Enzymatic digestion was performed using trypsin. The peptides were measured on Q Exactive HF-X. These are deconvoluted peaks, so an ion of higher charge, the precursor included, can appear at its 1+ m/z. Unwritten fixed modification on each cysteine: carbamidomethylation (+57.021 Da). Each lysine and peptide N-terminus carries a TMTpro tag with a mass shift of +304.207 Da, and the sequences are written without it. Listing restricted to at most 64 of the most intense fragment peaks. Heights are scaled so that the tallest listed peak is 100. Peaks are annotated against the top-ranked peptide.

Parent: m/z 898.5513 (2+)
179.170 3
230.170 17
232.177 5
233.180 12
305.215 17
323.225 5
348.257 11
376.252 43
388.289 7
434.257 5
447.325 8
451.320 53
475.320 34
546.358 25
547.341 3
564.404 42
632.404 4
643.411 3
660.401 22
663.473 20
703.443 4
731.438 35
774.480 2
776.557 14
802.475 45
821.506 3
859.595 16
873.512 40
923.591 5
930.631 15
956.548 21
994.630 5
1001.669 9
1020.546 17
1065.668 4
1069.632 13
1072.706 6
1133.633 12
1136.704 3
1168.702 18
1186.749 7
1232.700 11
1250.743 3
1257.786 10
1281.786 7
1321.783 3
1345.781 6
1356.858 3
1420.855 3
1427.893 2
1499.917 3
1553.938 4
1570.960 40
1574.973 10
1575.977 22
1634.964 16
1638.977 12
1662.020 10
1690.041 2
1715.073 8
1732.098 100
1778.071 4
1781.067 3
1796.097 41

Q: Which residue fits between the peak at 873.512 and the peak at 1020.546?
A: The peaks are 147.034 apart, matching methionine (M) with oxidation with residue mass 147.035.

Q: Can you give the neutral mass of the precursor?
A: The value is 1795.088 Da, the product of (m/z − 1.00728) and 2.

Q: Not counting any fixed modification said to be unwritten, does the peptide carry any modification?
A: Yes, oxidation on M8.

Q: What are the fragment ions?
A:
y1 +K 451.320
y2 +L 564.404
y3 +V 663.473
y4 +L 776.557
y5 +M[Oxidation] 923.591
y6 +A 994.630
y7 +A 1065.668
y8 +A 1136.704
y9 +N 1250.743
y10 +A 1321.783
y11 +V 1420.855
b1 +A 376.252
b2 +V 475.320
b3 +A 546.358
b4 +N 660.401
b5 +A 731.438
b6 +A 802.475
b7 +A 873.512
b8 +M[Oxidation] 1020.546
b9 +L 1133.633
b10 +V 1232.700
b11 +L 1345.781
y5-CH4SO 859.595
y6-CH4SO 930.631
y7-CH4SO 1001.669
y8-CH4SO 1072.706
y9-CH4SO 1186.749
y10-CH4SO 1257.786
y11-CH4SO 1356.858
b8-CH4SO 956.548
b9-CH4SO 1069.632
b10-CH4SO 1168.702
b11-CH4SO 1281.786
a1 348.257
a2 447.325
a4 632.404
a5 703.443
a6 774.480
p 1796.097
cleaved tag 305.215

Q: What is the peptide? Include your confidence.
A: AVANAAAM[Oxidation]LVLK
Confidence: confident, 99%

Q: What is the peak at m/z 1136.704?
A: The signal at m/z 1136.704 corresponds to y8, namely the last 8 residues (AAAMLVLK), charge 1+.